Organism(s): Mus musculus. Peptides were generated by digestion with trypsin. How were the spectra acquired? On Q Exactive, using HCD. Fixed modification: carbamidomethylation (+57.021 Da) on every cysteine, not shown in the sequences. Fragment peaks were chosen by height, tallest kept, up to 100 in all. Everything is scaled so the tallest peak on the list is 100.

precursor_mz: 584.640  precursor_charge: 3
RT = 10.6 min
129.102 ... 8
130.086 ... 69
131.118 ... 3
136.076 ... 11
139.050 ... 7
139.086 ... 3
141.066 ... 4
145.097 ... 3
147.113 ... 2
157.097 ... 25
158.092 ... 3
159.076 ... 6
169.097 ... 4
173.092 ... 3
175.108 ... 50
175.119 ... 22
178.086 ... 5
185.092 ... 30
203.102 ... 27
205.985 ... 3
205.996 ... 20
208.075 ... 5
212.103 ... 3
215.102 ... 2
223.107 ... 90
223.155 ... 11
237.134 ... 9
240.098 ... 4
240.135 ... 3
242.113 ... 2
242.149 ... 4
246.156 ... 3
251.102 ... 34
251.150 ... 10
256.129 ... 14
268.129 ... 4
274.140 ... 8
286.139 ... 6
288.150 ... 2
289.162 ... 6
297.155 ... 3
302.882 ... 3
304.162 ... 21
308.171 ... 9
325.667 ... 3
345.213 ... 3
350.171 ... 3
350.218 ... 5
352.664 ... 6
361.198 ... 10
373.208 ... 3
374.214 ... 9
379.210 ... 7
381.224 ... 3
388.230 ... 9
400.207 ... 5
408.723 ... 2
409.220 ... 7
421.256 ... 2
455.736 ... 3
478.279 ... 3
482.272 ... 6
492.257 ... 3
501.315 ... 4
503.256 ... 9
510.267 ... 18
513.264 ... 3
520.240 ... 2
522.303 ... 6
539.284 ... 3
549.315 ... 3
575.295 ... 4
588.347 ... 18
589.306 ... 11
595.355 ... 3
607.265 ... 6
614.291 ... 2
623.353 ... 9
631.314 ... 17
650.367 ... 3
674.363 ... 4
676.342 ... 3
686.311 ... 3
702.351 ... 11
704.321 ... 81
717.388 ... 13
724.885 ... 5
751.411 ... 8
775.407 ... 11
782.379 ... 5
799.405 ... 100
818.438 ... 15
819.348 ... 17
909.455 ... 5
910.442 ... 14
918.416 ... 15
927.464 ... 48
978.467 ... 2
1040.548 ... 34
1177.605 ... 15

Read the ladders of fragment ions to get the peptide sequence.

The 3+ precursor ion, m/z 584.640, has neutral mass 1750.898 Da.

y ions read from the C-terminal end; the starting point is water plus a proton (19.018):
y1 175.119: +156.101 = R
y2 246.156: +71.037 = A
y3 374.214: +128.058 = Q
y4 503.256: +129.042 = E
y5 631.314: +128.058 = Q
y6 702.351: +71.037 = A
y7 799.405: +97.054 = P
y8 927.464: +128.059 = Q
y9 1040.548: +113.084 = L/I
y10 1177.605: +137.057 = H
Subtracting the last y ion from MH+: 574.30 = an unresolved gap

So far the sequence reads [574.30]HLQPAQEQAR, with masses in place of the unread parts. L stands for leucine or isoleucine, which have the same mass.

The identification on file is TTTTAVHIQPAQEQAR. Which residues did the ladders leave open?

574.30 = TTTTAV (calculated 574.296)
Whole peptide: calculated 1750.896 Da, measured 1750.898.

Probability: 0.99
Peak labels:
y7+	799.405
a2+	175.108
y8+	927.464
y9+	1040.548
b2-H2O+	185.092
b2+	203.102
y1+	175.119
y5+	631.314
y10+	1177.605
internal TTA-H2O	256.129
y8-NH3+	910.442
y10++	589.306
y14++	775.407
y6+	702.351
internal AVH	308.171
y3+	374.214
y4+	503.256
internal TTA	274.140
internal HIQ	379.210
internal TAVH	409.220
b3-H2O+	286.139
y13++	724.885
internal VHI	350.218
y7-NH3+	782.379
y7++	400.207
y8-H2O+	909.455
y12++	674.363
y1-NH3+	158.092
internal QPA	297.155
y2+	246.156
internal TTAV	373.208
internal VHIQ	478.279
internal AVHI	421.256
y5-NH3+	614.291